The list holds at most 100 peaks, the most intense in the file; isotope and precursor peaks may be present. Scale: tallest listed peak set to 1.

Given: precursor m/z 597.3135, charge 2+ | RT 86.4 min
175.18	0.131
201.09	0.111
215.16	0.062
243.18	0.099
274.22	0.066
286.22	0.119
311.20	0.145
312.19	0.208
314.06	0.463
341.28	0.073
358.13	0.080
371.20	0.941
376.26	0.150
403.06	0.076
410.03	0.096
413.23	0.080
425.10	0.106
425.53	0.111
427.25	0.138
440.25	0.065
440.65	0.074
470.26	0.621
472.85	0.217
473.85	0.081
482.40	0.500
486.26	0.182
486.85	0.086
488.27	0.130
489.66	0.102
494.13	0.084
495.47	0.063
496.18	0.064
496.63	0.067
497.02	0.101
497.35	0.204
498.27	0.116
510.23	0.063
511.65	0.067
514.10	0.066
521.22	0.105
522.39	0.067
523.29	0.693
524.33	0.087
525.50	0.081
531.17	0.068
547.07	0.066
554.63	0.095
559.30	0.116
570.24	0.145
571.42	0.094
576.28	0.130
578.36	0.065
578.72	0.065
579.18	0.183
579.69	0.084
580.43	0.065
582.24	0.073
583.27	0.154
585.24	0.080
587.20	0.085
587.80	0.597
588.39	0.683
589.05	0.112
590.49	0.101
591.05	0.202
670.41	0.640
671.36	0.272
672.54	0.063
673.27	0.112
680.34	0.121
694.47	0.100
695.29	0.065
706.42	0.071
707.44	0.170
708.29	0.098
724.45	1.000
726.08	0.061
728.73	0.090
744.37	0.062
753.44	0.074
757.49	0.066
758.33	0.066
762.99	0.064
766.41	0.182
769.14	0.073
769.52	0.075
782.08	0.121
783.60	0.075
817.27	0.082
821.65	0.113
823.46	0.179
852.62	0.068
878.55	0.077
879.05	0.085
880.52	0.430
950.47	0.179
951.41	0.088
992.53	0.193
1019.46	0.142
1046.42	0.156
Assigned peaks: 175.18 (y1 +R); 312.19 (y2 +H); 482.40 (y4 +GL); 724.45 (y6 +EL); 823.46 (y7 +V); 880.52 (y8 +G); 497.35 (y9++ +L); 201.09 (b2 +(fo)-GD); 314.06 (b3 +L); 371.20 (b4 +G); 470.26 (b5 +V); 769.52 (b8 +ELG); 1019.46 (b10 +LH); 578.36 (y5-NH3); 706.42 (y6-H2O); 707.44 (y6-NH3); 286.22 (a3); 588.39 (parent-H2O++); 708.29 (y6-NH3 isotope)
Best match: (fo)-GDLGVELGLHR
Posterior probability: 90%
Theoretical neutral mass: 1192.6200 Da
Error: -6.4 ppm
Protein match: Pyruvate kinase (AB1Y20_019140, A0AB34JQV2)
Location: 320-330
Species: Prymnesium parvum
Residues whose order the peaks leave open: G1-D2, E6-L7

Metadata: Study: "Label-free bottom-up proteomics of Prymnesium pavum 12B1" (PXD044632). The sample was taken from Prymnesium parvum. Recorded for this sample: strain: 12B1; material: lyophilized cell pellet; extract: tryptic peptides (urea/SDS lysate). Protein cleavage by trypsin. Fragmentation by CID; spectra measured on Orbitrap Fusion. Fragment m/z values are accurate only to about 0.5.